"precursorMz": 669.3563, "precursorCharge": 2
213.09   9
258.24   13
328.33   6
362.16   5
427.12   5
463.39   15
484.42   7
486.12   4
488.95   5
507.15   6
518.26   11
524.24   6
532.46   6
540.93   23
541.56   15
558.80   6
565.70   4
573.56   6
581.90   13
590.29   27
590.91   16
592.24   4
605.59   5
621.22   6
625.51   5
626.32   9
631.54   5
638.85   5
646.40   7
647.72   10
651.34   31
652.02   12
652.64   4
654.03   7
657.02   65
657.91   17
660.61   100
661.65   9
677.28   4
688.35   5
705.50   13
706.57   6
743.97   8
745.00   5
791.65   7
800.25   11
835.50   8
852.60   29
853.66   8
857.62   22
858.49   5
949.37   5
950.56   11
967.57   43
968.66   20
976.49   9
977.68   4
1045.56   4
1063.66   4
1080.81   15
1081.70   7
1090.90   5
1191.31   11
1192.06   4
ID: SAVIDFNKTNTK
Conf.: 0.99
Matched intensity: 52%
Bonds covered: 8 of 11
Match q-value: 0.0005
Neutral mass: 1336.698 Da
Stretches of unproven order: N7-K8, N10-K12
Interpreted peaks:
258.24 → b3+
362.16 → y3+
463.39 → y4+
484.42 → y8++
540.93 → y9++
573.56 → y5-H2O+
590.29 → y10++
626.32 → y11++
660.61 → p-H2O++
705.50 → y6+
706.57 → y6+ M+1
835.50 → y7-NH3+
852.60 → y7+
853.66 → y7+ M+1
857.62 → b8-H2O+
950.56 → y8-NH3+
967.57 → y8+
968.66 → y8+ M+1
976.49 → b9+
977.68 → b9+ M+1
1063.66 → y9-NH3+
1080.81 → y9+
1081.70 → y9+ M+1

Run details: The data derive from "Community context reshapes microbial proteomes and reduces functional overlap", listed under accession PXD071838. For digestion, trypsin was used. The spectra were recorded with CID fragmentation. Low-resolution MS/MS; allow 0.5 m/z on fragment masses.